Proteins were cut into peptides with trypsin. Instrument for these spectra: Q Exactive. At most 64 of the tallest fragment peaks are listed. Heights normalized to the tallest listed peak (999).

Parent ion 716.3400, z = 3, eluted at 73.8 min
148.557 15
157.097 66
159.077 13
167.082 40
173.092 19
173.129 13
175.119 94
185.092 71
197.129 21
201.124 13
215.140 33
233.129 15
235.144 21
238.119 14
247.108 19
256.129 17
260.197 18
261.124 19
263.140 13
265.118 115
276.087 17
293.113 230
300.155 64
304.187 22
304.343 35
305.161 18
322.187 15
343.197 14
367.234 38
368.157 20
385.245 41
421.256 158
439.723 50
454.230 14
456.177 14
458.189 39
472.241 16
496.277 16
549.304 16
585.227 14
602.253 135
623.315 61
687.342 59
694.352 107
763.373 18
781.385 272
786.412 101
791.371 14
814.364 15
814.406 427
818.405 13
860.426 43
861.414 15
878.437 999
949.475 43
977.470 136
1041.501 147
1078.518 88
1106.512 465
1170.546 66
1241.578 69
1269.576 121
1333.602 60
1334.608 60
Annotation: 175.119 = y1 +R, 322.187 = y2 +F, 421.256 = y3 +V, 623.315 = y5 +SD, 694.352 = y6 +A, 781.385 = y7 +S, 878.437 = y8 +P, 439.723 = y8^2, 1041.501 = y9 +Y, 1170.546 = y10 +E, 1333.602 = y11 +Y, 602.253 = b5, 814.406 = b7 +LV, 977.470 = b8 +Y, 1106.512 = b9 +E, 1269.576 = b10 +Y, 305.161 = y2-NH3, 763.373 = y7-H2O, 860.426 = y8-H2O, 861.414 = y8-NH3, 585.227 = b5-NH3, 293.113 = b5-NH3^2, 786.412 = a7, 949.475 = a8, 1078.518 = a9, 1241.578 = a10, 157.097 = PS-CO internal, 159.077 = SA internal, 167.082 = PS-H2O internal, 185.092 = PS internal, 233.129 = YP-CO internal, 235.144 = VY-CO internal, 238.119 = PSA-H2O internal, 256.129 = PSA internal, 261.124 = YP internal, 263.140 = VY internal, 456.177 = YEY internal, 458.189 = PSASD internal, 1334.608 = y11 M+1
Proposed sequence: DRDSQLVYEYPSASDVFR, near certain
Modifications: none | Theoretical neutral mass: 2145.9967 Da | Matched intensity: 86% | Specificity: one end was not made by the enzyme